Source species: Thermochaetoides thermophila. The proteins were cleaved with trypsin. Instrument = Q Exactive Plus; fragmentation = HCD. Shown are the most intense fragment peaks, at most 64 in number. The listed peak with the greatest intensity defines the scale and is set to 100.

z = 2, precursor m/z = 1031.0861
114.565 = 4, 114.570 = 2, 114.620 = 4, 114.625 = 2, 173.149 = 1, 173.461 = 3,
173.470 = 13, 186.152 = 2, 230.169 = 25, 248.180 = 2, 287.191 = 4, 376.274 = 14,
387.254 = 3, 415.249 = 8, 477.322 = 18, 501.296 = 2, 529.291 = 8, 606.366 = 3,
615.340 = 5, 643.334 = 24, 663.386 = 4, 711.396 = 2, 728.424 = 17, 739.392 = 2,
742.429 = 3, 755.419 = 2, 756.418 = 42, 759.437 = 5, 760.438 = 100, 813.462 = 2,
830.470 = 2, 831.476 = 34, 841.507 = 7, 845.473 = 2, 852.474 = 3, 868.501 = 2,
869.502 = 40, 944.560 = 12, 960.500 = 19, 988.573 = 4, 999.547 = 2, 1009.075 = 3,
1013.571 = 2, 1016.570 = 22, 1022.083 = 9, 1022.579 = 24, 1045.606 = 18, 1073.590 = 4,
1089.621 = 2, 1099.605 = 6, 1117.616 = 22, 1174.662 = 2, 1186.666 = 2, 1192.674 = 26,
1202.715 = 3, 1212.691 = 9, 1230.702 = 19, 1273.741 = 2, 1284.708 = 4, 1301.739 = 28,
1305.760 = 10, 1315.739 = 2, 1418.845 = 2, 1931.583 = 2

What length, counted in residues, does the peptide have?
Residues: 15.

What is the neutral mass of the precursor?
Applying (m/z − 1.00728) × 2 yields 2060.158 Da.

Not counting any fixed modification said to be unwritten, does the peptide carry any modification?
Yes, a TMT 6/10/11-plex tag on the N-terminus and a TMT 6/10/11-plex tag on K15.

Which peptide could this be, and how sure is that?
* (+229.16)-GQNNLIFTLAPGETK(+229.16) - 99%

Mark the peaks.
376.274 y1+, 477.322 y2+, 606.366 y3+, 663.386 y4+, 760.438 y5+, 831.476 y6+, 944.560 y7+, 1045.606 y8+, 1192.674 y9+, 1305.760 y10+, 1418.845 y11+, 287.191 b1+, 415.249 b2+, 529.291 b3+, 643.334 b4+, 756.418 b5+, 869.502 b6+, 1016.570 b7+, 1117.616 b8+, 1230.702 b9+, 1301.739 b10+, 742.429 y5-H2O+, 813.462 y6-H2O+, 1174.662 y9-H2O+, 739.392 b5-NH3+, 852.474 b6-NH3+, 999.547 b7-NH3+, 1099.605 b8-H2O+, 1212.691 b9-H2O+, 1284.708 b10-NH3+, 387.254 a2+, 501.296 a3+, 615.340 a4+, 728.424 a5+, 841.507 a6+, 988.573 a7+, 1089.621 a8+, 1202.715 a9+, 1273.741 a10+, 1022.083 p-H2O++, 1022.579 p-NH3++, 230.169 whole tag

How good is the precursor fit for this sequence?
Theory gives m/z 1031.0909; the error is then -4.6 ppm.